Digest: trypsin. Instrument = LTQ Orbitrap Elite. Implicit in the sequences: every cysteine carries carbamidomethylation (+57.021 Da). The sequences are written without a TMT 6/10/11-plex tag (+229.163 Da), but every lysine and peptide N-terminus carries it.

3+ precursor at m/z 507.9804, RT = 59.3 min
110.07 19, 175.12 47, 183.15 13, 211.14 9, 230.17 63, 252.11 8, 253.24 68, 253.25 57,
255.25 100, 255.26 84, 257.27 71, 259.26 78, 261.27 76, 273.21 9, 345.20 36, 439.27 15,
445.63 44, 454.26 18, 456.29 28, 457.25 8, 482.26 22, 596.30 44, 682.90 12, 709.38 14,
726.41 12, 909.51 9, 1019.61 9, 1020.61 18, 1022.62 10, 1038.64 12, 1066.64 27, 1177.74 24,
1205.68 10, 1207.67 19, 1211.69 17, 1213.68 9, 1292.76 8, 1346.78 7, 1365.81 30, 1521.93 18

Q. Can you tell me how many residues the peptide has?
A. The peptide has 9 residues.

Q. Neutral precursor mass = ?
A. It is 1520.919 Da, since (m/z − 1.00728) × 3 gives that value.

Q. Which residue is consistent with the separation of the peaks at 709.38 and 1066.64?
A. The gap amounts to 357.26; the matching residue is lysine (K) with a TMT 6/10/11-plex tag at residue mass 357.26.

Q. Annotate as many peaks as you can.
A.
175.12,y1 +R
456.29,y4 +PLA
1177.74,y8
345.20,b1 +D
482.26,b2 +H
596.30,b3 +N
709.38,b4 +L
1066.64,b5 +K
439.27,y4-NH3
454.26,a2
1038.64,a5
1521.93,parent
110.07,Imm-H
230.17,intact tag

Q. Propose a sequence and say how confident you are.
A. DHNLKPLAR (confidence 0.99)

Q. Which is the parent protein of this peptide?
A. Acetyl-CoA acyltransferase 2 (MGAL_10B023465, A0A8B6C5G7), residues 273 to 281 (not unique: other genes encoding it, 1).

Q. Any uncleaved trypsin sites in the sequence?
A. The peptide contains none.

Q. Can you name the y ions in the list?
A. y1, y4 and y8.